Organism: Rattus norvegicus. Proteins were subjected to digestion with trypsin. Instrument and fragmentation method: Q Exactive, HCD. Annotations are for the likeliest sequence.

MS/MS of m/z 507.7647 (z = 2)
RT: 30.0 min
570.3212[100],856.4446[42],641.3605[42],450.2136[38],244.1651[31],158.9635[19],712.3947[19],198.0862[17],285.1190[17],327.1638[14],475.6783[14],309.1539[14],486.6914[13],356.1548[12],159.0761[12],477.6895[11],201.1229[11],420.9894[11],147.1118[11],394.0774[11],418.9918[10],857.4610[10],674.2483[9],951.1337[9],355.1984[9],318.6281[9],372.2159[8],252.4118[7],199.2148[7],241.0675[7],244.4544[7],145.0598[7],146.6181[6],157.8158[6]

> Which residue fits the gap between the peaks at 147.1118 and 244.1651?
Gap: 97.0533 | Match: proline (P) | Residue mass: 97.0528

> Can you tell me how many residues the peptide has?
Length: 11 residues.

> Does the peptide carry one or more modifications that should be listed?
No, there is none to report.

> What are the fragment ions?
mz,ion
147.1118,y1+ +K
244.1651,y2+ +P
372.2159,y3+ +Q
570.3212,y5+ +PT
641.3605,y6+ +A
712.3947,y7+ +A
856.4446,y9+ +GS
159.0761,b2+ +AS
355.1984,y3-NH3+
198.0862,b3-H2O+
285.1190,b4-H2O+
356.1548,b5-H2O+
145.0598,int(SG)
309.1539,int(PTQ-H2O)
327.1638,int(PTQ)

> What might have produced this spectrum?
1) ASGSAAPTQPK - 0.99

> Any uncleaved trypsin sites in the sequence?
Missed cleavages: none.

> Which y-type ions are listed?
y1, y2, y3, y5, y6, y7 and y9.